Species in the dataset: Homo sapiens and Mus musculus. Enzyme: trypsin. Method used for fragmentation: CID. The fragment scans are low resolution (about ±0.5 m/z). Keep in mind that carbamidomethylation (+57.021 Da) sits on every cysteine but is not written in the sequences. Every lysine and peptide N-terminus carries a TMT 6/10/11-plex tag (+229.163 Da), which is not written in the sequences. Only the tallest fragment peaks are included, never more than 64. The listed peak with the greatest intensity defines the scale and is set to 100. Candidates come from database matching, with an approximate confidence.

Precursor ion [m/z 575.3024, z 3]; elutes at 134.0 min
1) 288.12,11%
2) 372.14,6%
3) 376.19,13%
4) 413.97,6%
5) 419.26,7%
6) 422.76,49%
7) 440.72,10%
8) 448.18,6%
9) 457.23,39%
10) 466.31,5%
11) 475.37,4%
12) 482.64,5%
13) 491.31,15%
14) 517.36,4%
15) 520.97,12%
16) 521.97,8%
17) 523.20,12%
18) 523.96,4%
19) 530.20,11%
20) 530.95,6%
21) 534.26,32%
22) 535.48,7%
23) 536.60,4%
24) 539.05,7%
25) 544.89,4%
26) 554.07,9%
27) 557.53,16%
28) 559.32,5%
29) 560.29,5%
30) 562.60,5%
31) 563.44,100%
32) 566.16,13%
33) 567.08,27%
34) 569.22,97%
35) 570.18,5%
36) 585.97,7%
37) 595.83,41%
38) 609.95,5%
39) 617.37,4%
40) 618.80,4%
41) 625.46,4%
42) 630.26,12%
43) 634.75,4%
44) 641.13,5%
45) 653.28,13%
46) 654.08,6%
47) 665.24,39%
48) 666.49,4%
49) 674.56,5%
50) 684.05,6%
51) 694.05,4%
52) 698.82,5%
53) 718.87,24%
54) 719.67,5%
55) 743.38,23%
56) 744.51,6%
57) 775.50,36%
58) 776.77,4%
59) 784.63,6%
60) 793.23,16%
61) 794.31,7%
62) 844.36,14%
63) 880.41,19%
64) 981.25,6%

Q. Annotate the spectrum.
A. y2 (288.12), y3 (419.26), y4 (534.26), y5 (665.24), y6 (793.23), y7 (880.41), y7^2+ (440.72), y8^2+ (491.31), b3 (559.32), b4 (630.26), b5 (743.38), b6 (844.36), b6^2+ (422.76), b7^2+ (466.31), b8^2+ (530.20), b9^2+ (595.83), b10^2+ (653.28), b11^2+ (718.87), b12^2+ (775.50), b7-H2O^2+ (457.23), prec-H2O^3+ (569.22), b5 iso1 (744.51), y6 iso1 (794.31)

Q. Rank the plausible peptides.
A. EVTALTSQMDMLR (0.99)